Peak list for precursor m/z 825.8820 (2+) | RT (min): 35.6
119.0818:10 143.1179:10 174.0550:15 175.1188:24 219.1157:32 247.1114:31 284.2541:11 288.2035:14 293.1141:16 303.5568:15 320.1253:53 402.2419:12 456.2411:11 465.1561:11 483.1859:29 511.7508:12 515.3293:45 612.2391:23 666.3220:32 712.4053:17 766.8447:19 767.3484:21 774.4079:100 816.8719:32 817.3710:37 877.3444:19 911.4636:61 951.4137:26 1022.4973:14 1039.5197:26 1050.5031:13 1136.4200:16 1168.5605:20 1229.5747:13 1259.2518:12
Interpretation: TW(diox)YEQHGSDLNLR (90%)
Elemental formula: C71H103N21O25
Monoisotopic mass: 1649.7434 Da
Matched intensity: 75%
Bond coverage: 9 of 12
From protein: Glucose-6-phosphate isomerase (GPI, Q3ZBD7)
Taxon: Bos taurus
Fragment annotation: 175.1188 = y1; 288.2035 = y2; 293.1141 = YE internal; 320.1253 = b2; 402.2419 = y3; 456.2411 = y8(2+); 483.1859 = b3; 511.7508 = y9-17(2+); 515.3293 = y4; 612.2391 = b4; 666.3220 = y11(2+); 766.8447 = y12-17(2+); 767.3484 = y12-17(2+) isotope; 774.4079 = y7; 816.8719 = parent-18(2+); 817.3710 = parent-17(2+); 877.3444 = b6; 911.4636 = y8; 1022.4973 = y9-17; 1039.5197 = y9; 1136.4200 = b9; 1168.5605 = y10

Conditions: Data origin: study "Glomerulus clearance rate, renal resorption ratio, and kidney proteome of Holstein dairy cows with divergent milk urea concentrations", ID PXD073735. The origin of the sample is Bos taurus. Sample conditions: strain: German Holstein; material: kidney cortex and medulla; medium: total mixed ration, 15% crude protein. Digestion of the proteins employed trypsin. Mass spectrometer used: Q Exactive HF.